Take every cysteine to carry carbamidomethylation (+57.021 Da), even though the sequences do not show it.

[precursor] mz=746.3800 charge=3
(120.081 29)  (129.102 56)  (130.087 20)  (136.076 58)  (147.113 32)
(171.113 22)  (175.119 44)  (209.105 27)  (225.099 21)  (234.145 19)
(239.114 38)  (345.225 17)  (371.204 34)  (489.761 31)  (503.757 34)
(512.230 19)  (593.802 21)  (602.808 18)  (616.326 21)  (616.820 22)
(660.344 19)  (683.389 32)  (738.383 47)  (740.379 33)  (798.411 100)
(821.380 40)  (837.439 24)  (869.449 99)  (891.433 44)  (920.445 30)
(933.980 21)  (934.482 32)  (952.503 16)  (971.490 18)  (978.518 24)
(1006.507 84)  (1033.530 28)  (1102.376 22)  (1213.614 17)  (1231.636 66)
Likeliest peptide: RGLLQDDAHPTLVTYADHSK (0.99)
Formula: C97H153N29O32
Intensity explained: 72%
Bond coverage: 10 of 19
Explained peaks: 798.411 b7+; 869.449 b8+; 1006.507 b9+; 1231.636 y11+; 136.076 imm Y; 129.102 y1-H2O+; 821.380 y7+; 371.204 y3+; 503.757 b9++; 740.379 prec-H2O+++; 147.113 y1+; 683.389 b6+; 934.482 b17++ 13C; 920.445 y8+; 1033.530 y9+; 209.105 internal-AH; 978.518 a9+; 171.113 internal-GL; 933.980 b17++; 616.326 y11++; 225.099 internal-HS; 593.802 b11-H2O++; 130.087 y1-NH3+; 234.145 y2+; 602.808 b11++; 1213.614 y11-H2O+

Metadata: The sample material stems from Homo sapiens. Conditions of this sample: run type: fraction series; strain: HEK293; material: cells; dose: 250 µg peptide; fraction: 06. The digesting enzyme was trypsin. Spectra were acquired by HCD fragmentation.